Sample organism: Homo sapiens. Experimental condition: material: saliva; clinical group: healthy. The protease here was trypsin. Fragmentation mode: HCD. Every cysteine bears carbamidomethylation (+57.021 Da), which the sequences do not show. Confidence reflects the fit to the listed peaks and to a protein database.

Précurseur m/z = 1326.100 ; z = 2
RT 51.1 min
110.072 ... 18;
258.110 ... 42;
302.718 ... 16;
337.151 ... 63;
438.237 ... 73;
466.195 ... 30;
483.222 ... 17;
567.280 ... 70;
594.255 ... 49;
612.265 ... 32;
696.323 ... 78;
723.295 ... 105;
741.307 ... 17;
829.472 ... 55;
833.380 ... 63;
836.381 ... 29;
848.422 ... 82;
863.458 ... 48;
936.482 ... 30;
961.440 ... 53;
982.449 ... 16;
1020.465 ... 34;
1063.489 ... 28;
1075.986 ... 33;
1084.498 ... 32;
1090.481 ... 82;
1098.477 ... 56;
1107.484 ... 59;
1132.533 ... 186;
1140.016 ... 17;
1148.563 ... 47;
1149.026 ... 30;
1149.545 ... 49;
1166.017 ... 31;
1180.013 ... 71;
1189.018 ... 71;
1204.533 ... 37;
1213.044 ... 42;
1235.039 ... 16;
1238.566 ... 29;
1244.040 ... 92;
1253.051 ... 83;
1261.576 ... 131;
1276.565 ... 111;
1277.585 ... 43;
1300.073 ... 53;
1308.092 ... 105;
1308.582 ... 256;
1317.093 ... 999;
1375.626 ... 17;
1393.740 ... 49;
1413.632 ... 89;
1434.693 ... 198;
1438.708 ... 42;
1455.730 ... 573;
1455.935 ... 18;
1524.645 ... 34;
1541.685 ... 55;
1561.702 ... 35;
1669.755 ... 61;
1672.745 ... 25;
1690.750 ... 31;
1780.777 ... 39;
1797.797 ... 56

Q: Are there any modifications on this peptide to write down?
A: No, there is none to report.

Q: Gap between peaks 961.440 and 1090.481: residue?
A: The separation is 129.041, consistent with glutamate (E) at residue mass 129.043.

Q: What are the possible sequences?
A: EPQEQELQQQHWEQHEEYQK
Certainty: high, 99%
Other candidates: none close

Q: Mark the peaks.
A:
* 1317.093 = prec-18^2
* 1261.576 = y19^2
* 1276.565 = y9
* 723.295 = b6-18
* 1244.040 = b19-18^2
* 1413.632 = y10
* 1253.051 = b19^2
* 1090.481 = y8
* 696.323 = y5
* 438.237 = y3
* 1189.018 = b18^2
* 1180.013 = b18-18^2
* 567.280 = y4
* 833.380 = y6
* 337.151 = b3-18
* 1669.755 = y12
* 1107.484 = b17^2
* 1797.797 = y13
* 1098.477 = b17-18^2
* 1541.685 = y11
* 961.440 = y7
* 594.255 = b5-18
* 258.110 = int QE
* 1213.044 = y18^2
* 1780.777 = y13-17
* 1204.533 = y18-17^2
* 1561.702 = b12
* 1524.645 = y11-17
* 1020.465 = y15^2
* 1075.986 = y16-17^2
* 612.265 = b5
* 1084.498 = y16^2
* 1690.750 = b13
* 1149.026 = y17^2
* 466.195 = b4-18
* 1238.566 = b10
* 836.381 = b7-18
* 1672.745 = b13-18
* 110.072 = imm. H
* 1140.016 = y17-18^2
* 741.307 = b6
* 1375.626 = b11
* 483.222 = int PQEQ
* 982.449 = b8

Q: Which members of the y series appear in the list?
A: y3, y4, y5, y6, y7, y8, y9, y10, y11, y12, y13, y15, y16, y17, y18 and y19.

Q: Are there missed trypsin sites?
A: No missed sites.

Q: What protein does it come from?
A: Involucrin (IVL, P07476), residues 81 to 100.

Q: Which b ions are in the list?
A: b5, b6, b8, b10, b11, b12, b13, b17, b18 and b19.